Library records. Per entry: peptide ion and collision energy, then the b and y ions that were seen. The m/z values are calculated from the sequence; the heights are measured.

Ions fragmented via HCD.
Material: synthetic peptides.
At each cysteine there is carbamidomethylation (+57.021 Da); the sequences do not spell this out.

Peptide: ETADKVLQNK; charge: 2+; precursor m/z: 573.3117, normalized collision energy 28
147.113 [0.34] y1 / 231.098 [0.32] b2 / 261.156 [0.76] y2 / 302.135 [0.05] b3 /
365.235 [0.19] y6++ / 389.214 [0.35] y3 / 417.162 [0.15] b4 / 422.748 [0.16] y7++ /
458.267 [0.81] y8++ / 502.298 [0.83] y4 / 508.790 [1.00] y9++ / 545.257 [0.12] b5 /
601.367 [0.76] y5 / 644.325 [0.36] b6 / 729.462 [0.53] y6 / 757.409 [0.26] b7 /
844.489 [0.51] y7 / 885.468 [0.23] b8 / 915.526 [0.79] y8 / 999.511 [0.19] b9 /
1016.573 [0.06] y9

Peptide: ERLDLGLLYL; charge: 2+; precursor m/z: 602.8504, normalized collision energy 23
132.102 [0.05] y1 / 295.165 [0.48] y2 / 399.229 [0.06] b7++ / 399.235 [0.06] b3 /
408.249 [0.04] y3 / 455.771 [0.18] b8++ / 514.262 [0.01] b4 / 521.333 [0.01] y4 /
537.303 [0.12] b9++ / 578.355 [0.01] y5 / 627.346 [0.02] b5 / 684.367 [0.03] b6 /
691.439 [0.01] y6 / 797.452 [0.31] b7 / 910.536 [1.00] b8 / 1073.599 [0.13] b9

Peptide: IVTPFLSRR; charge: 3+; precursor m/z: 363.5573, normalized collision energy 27
175.119 [0.09] y1 / 213.160 [0.09] b2 / 266.172 [0.01] y4++ / 314.207 [0.01] b3 /
331.220 [0.01] y2 / 339.706 [0.04] y5++ / 388.232 [0.56] y6++ / 418.252 [0.03] y3 /
438.756 [1.00] y7++ / 457.777 [0.01] b8++ / 488.290 [0.55] y8++ / 531.336 [0.03] y4 /
678.405 [0.03] y5 / 758.445 [0.02] b7 / 775.457 [0.04] y6 / 876.505 [0.01] y7

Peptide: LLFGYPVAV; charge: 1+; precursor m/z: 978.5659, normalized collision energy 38
118.086 [0.08] y1 / 189.123 [0.47] y2 / 227.175 [1.00] b2 / 288.192 [0.21] y3 /
374.244 [0.10] b3 / 385.245 [0.94] y4 / 431.265 [0.29] b4 / 548.308 [0.08] y5 /
594.329 [0.01] b5 / 691.381 [0.01] b6

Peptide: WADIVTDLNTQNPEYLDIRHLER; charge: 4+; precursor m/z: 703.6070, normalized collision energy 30
175.119 [0.09] y1 / 258.124 [0.09] b2 / 373.151 [0.17] b3 / 412.248 [0.31] y6++ /
480.925 [0.10] y11+++ / 486.235 [0.11] b4 / 585.303 [0.10] b5 / 607.836 [0.13] y9++ /
672.357 [0.04] y10++ / 686.351 [0.03] b6 / 720.883 [1.00] y11++ / 777.905 [0.70] y12++ /
801.378 [0.10] b7 / 823.490 [0.16] y6 / 841.934 [0.30] y13++ / 892.458 [0.28] y14++ /
949.479 [0.25] y15++ / 1063.535 [0.08] y17++

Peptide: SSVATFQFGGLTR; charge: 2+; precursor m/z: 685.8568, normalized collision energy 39
175.071 [0.40] b2 / 175.119 [0.46] y1 / 274.140 [0.41] b3 / 276.167 [0.15] y2 /
345.177 [0.14] b4 / 389.251 [0.06] y3 / 446.272 [0.15] y4 / 503.294 [0.74] y5 /
593.293 [0.01] b6 / 650.362 [1.00] y6 / 778.421 [0.85] y7 / 925.489 [0.94] y8 /
1026.537 [0.92] y9 / 1097.574 [0.83] y10 / 1196.642 [0.08] y11

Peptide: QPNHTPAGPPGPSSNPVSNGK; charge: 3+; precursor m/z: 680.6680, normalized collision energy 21
147.113 [0.04] y1 / 405.209 [0.06] y4 / 450.720 [0.25] b9++ / 493.749 [0.34] y10++ /
499.246 [0.04] b10++ / 527.757 [0.20] b11++ / 570.786 [0.10] y12++ / 576.283 [0.23] b12++ /
601.330 [0.14] y6 / 619.312 [0.61] y13++ / 647.823 [0.24] y14++ / 663.315 [0.15] b14++ /
675.321 [1.00] b6 / 720.337 [0.07] b15++ / 731.868 [0.08] y16++ / 746.358 [0.06] b7 /
803.379 [0.19] b8 / 900.432 [0.06] b9 / 986.490 [0.24] y10 / 1043.512 [0.08] y11 /
1140.564 [0.38] y12